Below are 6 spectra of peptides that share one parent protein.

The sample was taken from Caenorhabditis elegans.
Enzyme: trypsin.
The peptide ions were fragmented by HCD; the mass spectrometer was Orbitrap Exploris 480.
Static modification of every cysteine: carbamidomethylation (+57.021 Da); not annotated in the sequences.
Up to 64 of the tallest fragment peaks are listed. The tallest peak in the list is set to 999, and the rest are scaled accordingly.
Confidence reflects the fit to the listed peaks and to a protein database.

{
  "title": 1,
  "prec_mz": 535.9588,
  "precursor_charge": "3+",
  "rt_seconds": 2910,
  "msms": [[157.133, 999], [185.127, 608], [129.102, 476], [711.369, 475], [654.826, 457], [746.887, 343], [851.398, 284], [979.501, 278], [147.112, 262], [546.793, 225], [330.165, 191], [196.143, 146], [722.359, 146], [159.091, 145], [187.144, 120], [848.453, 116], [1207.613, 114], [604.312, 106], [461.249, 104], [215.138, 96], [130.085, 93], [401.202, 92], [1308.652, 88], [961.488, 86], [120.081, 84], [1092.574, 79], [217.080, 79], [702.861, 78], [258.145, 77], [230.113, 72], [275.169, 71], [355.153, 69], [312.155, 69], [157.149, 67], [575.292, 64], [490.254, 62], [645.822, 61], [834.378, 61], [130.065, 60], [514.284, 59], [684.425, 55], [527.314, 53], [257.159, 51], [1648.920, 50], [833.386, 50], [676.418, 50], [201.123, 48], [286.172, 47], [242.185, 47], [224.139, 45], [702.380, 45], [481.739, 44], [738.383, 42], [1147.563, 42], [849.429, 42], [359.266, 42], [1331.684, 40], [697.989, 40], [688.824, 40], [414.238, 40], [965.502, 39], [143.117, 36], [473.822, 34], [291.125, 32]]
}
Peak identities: 147.112 y1 +K; 275.169 y2 +Q; 461.249 y3 +W; 575.292 y4 +N; 722.359 y5 +F; 851.398 y6 +E; 979.501 y7 +K; 490.254 y7++; 1092.574 y8 +L; 546.793 y8++; 1207.613 y9 +D; 604.312 y9++; 1308.652 y10 +T; 654.826 y10++; 711.369 y11++ +I; 746.887 y12++ +A; 185.127 b2 +LA; 514.284 b5 +ITD; 1331.684 b11; 129.102 y1-H2O; 130.085 y1-NH3; 257.159 y2-H2O; 258.145 y2-NH3; 833.386 y6-H2O; 834.378 y6-NH3; 961.488 y7-H2O; 481.739 y7-NH3++; 645.822 y10-H2O++; 702.380 y11-H2O++; 702.861 y11-NH3++; 738.383 y12-NH3++; 157.133 a2; 187.144 int(IT-CO); 215.138 int(IT); 217.080 int(TD); 242.185 int(LK); 286.172 int(AIT); 312.155 int(ITD-H2O); 330.165 int(ITD); 401.202 int(AITD); 120.081 Imm-F; 159.091 Imm-W
Top hit: LAITDLKEFNWQK (prob. 99%)

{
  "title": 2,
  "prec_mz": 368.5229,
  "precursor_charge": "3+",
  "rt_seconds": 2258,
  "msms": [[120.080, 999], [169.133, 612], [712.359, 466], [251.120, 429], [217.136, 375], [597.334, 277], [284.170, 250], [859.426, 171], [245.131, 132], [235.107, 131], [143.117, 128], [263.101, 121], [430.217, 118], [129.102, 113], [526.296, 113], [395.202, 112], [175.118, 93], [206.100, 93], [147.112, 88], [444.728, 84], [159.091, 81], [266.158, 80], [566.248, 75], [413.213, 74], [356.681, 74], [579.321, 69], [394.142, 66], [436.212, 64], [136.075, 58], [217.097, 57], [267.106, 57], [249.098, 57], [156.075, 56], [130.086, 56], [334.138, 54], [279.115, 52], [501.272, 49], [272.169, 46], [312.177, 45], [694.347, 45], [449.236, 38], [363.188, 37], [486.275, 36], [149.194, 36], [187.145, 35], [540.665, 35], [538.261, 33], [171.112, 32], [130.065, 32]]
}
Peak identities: 147.112 y1 +K; 284.170 y2 +H; 413.213 y3 +E; 526.296 y4 +L; 597.334 y5 +A; 712.359 y6 +D; 356.681 y6++; 859.426 y7 +F; 430.217 y7++; 245.131 b2 +LM; 129.102 y1-H2O; 130.086 y1-NH3; 266.158 y2-H2O; 395.202 y3-H2O; 579.321 y5-H2O; 694.347 y6-H2O; 217.136 a2; 235.107 int(FD-CO); 249.098 int(EH-H2O); 251.120 int(MF-CO); 263.101 int(FD); 267.106 int(EH); 279.115 int(MF); 334.138 int(FDA); 394.142 int(MFD); 120.080 Imm-F
Top hit: LMFDALEHK (prob. 99%)

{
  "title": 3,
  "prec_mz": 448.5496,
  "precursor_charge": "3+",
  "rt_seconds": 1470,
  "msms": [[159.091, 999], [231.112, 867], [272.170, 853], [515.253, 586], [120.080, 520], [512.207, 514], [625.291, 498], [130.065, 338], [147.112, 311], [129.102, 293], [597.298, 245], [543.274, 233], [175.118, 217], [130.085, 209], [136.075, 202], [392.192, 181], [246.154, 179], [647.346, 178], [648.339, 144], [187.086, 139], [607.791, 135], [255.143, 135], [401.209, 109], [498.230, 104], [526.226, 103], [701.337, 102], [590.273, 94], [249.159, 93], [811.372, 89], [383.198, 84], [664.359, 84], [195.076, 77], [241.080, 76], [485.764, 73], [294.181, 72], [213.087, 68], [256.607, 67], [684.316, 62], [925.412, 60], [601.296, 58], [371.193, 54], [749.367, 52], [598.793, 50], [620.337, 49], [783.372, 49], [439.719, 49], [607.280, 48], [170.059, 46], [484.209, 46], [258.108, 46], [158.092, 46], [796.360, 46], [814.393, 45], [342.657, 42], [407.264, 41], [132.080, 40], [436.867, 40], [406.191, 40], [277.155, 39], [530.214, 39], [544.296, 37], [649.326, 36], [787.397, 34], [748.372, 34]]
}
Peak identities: 175.118 y1 +R; 272.170 y2 +P; 401.209 y3 +E; 515.253 y4 +N; 701.337 y5 +W; 485.764 y7++ +RL; 543.274 y8++ +D; 607.791 y9++ +E; 530.214 b4; 158.092 y1-NH3; 255.143 y2-NH3; 383.198 y3-H2O; 498.230 y4-NH3; 684.316 y5-NH3; 342.657 y5-NH3++; 598.793 y9-H2O++; 241.080 b2-H2O; 512.207 b4-H2O; 256.607 b4-H2O++; 625.291 b5-H2O; 811.372 b6-H2O; 406.191 b6-H2O++; 925.412 b7-H2O; 159.091 Imm-W
Top hit: EEDRLWNEPR (prob. 99%)

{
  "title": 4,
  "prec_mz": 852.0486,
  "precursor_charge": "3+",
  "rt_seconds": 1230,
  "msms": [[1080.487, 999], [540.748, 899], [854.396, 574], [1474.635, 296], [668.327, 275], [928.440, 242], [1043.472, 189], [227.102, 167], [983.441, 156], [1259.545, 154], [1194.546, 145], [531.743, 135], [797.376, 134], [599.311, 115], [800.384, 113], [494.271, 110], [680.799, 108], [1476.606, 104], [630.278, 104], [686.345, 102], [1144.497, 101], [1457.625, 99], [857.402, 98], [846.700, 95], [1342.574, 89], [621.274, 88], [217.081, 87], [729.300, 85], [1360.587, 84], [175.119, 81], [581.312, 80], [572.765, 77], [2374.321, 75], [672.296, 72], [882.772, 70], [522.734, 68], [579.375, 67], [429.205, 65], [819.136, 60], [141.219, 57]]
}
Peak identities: 175.119 y1 +R; 494.271 y4 +GYV; 581.312 y5 +S; 668.327 y6 +S; 797.376 y7 +E; 854.396 y8 +G; 983.441 y9 +E; 1080.487 y10 +P; 540.748 y10++; 1194.546 y11 +N; 599.311 b5; 686.345 b6 +S; 800.384 b7 +N; 857.402 b8 +G; 429.205 b8++; 928.440 b9 +A; 1043.472 b10 +D; 572.765 b11++ +T; 1259.545 b12 +D; 630.278 b12++; 1360.587 b13 +T; 680.799 b13++; 1474.635 b14 +N; 531.743 y10-H2O++; 621.274 b12-H2O++; 1342.574 b13-H2O; 672.296 b13-NH3++; 1457.625 b14-NH3; 729.300 b14-NH3++; 217.081 int(DT); 227.102 int(PE)
Top hit: VRVEDSNGADTDTNPEGESSGYVR (prob. 99%)

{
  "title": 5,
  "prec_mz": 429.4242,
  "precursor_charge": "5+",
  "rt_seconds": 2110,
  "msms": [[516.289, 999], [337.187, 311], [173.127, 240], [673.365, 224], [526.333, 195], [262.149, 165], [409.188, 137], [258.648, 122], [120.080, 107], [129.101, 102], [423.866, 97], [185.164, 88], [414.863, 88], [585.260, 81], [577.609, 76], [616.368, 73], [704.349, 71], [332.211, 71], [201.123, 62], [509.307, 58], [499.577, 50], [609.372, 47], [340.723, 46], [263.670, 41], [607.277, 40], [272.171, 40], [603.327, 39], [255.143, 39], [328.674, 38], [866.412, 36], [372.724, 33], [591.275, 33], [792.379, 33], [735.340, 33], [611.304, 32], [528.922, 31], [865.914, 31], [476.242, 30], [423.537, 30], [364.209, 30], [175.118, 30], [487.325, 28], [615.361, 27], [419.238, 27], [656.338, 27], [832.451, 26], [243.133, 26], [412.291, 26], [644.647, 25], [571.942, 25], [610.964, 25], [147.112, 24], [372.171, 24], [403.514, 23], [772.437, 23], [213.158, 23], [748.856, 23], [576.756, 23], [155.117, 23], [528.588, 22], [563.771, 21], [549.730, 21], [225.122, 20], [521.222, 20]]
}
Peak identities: 175.118 y1 +R; 262.149 y2 +S; 476.242 y4 +VD; 591.275 y5 +D; 704.349 y6 +L; 832.451 y7 +K; 748.856 y12++; 499.577 y12+++; 792.379 y13++ +S; 528.588 y13+++; 865.914 y14++ +F; 577.609 y14+++; 213.158 b2 +IV; 185.164 a2; 120.080 Imm-F; 528.922 y13+++ M+1; 866.412 y14++ M+1
Top hit: IVTVFSHENFHKLDVDSR (prob. 99%)

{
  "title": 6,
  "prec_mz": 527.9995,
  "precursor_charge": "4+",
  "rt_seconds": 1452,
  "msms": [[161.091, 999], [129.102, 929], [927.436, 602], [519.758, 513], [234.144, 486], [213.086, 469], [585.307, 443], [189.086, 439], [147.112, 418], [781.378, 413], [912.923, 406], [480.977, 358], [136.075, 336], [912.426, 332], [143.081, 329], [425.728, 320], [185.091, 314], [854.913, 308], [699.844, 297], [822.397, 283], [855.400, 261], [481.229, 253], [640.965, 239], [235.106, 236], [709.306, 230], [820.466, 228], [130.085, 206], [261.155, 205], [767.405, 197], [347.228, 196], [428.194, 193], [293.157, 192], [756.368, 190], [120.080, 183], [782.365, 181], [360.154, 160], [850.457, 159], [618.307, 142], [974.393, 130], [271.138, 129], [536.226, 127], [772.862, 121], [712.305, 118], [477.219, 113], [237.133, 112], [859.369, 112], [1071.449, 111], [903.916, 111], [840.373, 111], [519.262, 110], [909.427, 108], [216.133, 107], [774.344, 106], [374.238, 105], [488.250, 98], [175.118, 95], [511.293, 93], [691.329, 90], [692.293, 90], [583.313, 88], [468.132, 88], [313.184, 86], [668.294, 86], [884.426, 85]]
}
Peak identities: 147.112 y1 +K; 261.155 y2 +N; 374.238 y3 +L; 511.293 y4 +H; 850.457 y7 +PQN; 425.728 y7++; 618.307 y10++ +NRD; 699.844 y11++ +Y; 781.378 y12++ +Y; 854.913 y13++ +F; 912.426 y14++ +D; 640.965 y15+++ +P; 480.977 y15++++; 189.086 b2 +TS; 129.102 y1-H2O; 130.085 y1-NH3; 691.329 y11-NH3++; 772.862 y12-NH3++; 903.916 y14-NH3++; 859.369 b14-H2O++; 161.091 a2; 360.154 int(PDF); 477.219 int(PQNH); 120.080 Imm-F; 136.075 Imm-Y; 481.229 y15++++ M+1; 912.923 y14++ M+1
Top hit: TSPDFYYNRDPQNHLNK (prob. 99%)

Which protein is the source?
Ubiquitin carboxyl-terminal hydrolase 47 (CELE_T05H10.1, Q22240).

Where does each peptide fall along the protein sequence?
VRVEDSNGADTDTNPEGESSGYVR (2-25), LMFDALEHK (186-194), EEDRLWNEPR (822-831), TSPDFYYNRDPQNHLNK (923-939), IVTVFSHENFHKLDVDSR (987-1004), LAITDLKEFNWQK (1225-1237).

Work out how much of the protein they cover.
7%, that is 91 of 1326 residues.